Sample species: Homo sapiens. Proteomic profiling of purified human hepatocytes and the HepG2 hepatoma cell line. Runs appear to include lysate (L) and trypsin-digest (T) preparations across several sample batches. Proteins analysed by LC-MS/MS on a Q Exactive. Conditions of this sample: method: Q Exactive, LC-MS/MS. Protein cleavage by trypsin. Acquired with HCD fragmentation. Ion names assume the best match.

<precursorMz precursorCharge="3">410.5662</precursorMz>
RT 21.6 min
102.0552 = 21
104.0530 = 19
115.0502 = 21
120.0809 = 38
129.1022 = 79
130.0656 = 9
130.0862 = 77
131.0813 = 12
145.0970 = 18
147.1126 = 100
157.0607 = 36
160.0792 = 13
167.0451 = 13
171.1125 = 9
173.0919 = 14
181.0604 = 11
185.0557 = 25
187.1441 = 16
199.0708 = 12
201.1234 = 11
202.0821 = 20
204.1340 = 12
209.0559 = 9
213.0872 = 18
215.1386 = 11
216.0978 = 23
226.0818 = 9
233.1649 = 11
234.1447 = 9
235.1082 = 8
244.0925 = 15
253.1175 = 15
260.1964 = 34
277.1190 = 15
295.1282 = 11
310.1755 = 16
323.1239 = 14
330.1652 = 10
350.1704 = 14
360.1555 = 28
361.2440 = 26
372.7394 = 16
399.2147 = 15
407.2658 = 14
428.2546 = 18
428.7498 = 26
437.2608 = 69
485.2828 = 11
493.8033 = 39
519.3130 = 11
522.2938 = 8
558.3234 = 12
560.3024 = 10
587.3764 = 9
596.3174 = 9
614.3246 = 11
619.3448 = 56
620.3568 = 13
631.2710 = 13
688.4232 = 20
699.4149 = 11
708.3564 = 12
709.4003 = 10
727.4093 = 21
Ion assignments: 147.1126 (y1 +K), 260.1964 (y2 +I), 361.2440 (y3 +T), 372.7394 (y6^2+ +RNI), 437.2608 (y7^2+ +E), 493.8033 (y8^2+ +L), 558.3234 (y9^2+ +E), 244.0925 (b2 +NE), 129.1022 (y1-18), 130.0862 (y1-17), 428.2546 (y7-18^2+), 428.7498 (y7-17^2+), 226.0818 (b2-18), 216.0978 (a2), 485.2828 (int RNIT), 102.0552 (Imm-E)
Interpretation: NELERNITIK
How sure: 99%
Formula: C52H92N16O18 | Theoretical neutral mass: 1228.6776 Da | Precursor error: -0.6 ppm | Intensity explained: 44% | Backbone bonds with an ion: 7 of 9 | Stretches of unproven order: R5-I7